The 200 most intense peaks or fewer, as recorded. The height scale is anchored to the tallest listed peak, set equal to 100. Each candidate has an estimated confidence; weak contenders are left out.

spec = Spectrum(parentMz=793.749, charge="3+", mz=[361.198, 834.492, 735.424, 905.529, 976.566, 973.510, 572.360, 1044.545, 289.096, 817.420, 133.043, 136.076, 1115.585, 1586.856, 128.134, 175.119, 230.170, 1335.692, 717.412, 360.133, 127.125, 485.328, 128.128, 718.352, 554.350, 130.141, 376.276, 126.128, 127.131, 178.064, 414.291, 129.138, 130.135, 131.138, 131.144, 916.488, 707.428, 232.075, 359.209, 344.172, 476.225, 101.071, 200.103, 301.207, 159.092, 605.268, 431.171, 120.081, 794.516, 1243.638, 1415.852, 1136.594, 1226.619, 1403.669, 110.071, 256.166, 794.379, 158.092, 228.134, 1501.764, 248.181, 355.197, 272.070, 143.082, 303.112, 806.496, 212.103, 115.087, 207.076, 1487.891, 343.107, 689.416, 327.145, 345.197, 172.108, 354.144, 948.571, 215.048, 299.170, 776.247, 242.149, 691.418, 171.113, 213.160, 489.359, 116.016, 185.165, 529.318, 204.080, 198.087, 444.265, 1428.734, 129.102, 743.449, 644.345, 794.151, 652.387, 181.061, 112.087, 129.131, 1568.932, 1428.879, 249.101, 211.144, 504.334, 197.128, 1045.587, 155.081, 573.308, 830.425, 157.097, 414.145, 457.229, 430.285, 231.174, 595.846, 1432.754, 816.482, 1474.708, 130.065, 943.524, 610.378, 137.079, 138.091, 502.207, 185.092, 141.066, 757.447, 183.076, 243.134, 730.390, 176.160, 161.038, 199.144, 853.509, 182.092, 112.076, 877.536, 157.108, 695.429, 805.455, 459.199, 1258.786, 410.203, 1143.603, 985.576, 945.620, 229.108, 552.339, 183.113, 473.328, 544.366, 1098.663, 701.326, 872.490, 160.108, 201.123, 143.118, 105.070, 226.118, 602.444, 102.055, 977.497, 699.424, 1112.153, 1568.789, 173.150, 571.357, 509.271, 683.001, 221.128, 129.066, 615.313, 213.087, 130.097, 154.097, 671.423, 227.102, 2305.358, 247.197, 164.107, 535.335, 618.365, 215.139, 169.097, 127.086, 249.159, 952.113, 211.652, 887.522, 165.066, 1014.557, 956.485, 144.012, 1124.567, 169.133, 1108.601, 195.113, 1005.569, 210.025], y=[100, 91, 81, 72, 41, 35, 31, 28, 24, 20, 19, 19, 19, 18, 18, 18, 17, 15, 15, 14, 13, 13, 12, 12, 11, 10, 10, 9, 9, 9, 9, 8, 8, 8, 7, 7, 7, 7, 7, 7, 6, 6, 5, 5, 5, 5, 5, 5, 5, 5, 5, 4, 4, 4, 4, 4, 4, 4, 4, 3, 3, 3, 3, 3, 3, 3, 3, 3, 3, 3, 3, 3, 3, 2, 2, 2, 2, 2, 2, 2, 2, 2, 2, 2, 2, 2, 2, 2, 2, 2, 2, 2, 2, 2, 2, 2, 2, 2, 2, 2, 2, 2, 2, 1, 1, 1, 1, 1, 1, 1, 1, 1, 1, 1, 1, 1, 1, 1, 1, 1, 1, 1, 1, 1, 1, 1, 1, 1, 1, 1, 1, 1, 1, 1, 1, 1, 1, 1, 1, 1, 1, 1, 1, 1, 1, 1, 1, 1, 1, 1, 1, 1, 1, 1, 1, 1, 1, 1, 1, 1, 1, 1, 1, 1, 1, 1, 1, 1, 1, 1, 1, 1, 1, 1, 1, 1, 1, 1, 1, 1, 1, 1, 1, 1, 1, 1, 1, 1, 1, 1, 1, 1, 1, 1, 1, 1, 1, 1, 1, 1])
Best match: (+229.16)-ALASYVAAC(+57.02)QAAGVVIEDWR
Certainty: very high
Also possible: -
Modifications: a TMT 6/10/11-plex tag on the N-terminus and carbamidomethylation on C9; Chemical formula: C103[13C]4H168N27[15N]O31S; Theoretical neutral mass: 2378.2256 Da; Bonds covered: 19 of 19; Protein match: IgGFc-binding protein (FCGBP, Q9Y6R7); Measured neutral mass: 2378.225 Da
Annotation: y1 = 175.119; y2 = 361.198; y3 = 476.225; y4 = 605.268; y5 = 718.352; y6 = 817.420; y7 = 916.488; y8 = 973.510; y9 = 1044.545; y10 = 1115.585; y11 = 1243.638; y12 = 1403.669; y13 = 1474.708; b1 = 301.207; b2 = 414.291; b3 = 485.328; b4 = 572.360; b5 = 735.424; b6 = 834.492; b7 = 905.529; b8 = 976.566; b9 = 1136.594; b11 = 1335.692; y1-18 = 157.108; y1-17 = 158.092; y2-17 = 344.172; y3-17 = 459.199; y5-17 = 701.326; y8-17 = 956.485; y11-17 = 1226.619; b4-18 = 554.350; b5-18 = 717.412; b6-18 = 816.482; b7-18 = 887.522; a4 = 544.366; a5 = 707.428; a6 = 806.496; a7 = 877.536; a8 = 948.571; a9 = 1108.601; internal AA-28 = 115.087; internal AG = 129.066; internal GV-28 = 129.102; internal AA = 143.082; internal VA-28 = 143.118; internal GV = 157.097; internal VA = 171.113; internal QA-28 = 172.108; internal VI-28 = 185.165; internal VV = 199.144; internal QA = 200.103; internal AC(+57.02)-28 = 204.080; internal VI = 213.160; internal IE-28 = 215.139; internal AGV = 228.134; internal AC(+57.02) = 232.075; internal VAA = 242.149; internal IE = 243.134; internal GVV = 256.166; internal C(+57.02)Q = 289.096; internal AAGV = 299.170; internal AAC(+57.02) = 303.112; internal AC(+57.02)Q = 360.133; internal AAC(+57.02)Q = 431.171; internal VIED = 457.229; imm. Q = 101.071; imm. E = 102.055; imm. R-17 = 112.087; imm. C(cam) = 133.043; imm. Y = 136.076; imm. W = 159.092; tag ion = 230.170; reporter ion = 126.128; reporter ion = 127.125; reporter ion = 127.131; reporter ion = 128.128; reporter ion = 128.134; reporter ion = 129.131; reporter ion = 129.138; reporter ion = 130.135; reporter ion = 130.141; reporter ion = 131.138; reporter ion = 131.144; imm. Y 13C = 137.079; tag ion 13C = 231.174

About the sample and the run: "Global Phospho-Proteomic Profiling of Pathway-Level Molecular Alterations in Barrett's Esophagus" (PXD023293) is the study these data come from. The sample was obtained from Homo sapiens. Sample conditions: material: esophageal biopsy; multiplexed: Barrett's esophagus, paired adjacent normal and non-Barrett's control biopsies. Digestion enzyme: trypsin. Acquisition instrument: Q Exactive HF-X. Fragments with a clear isotope pattern were recalculated as singly charged ions.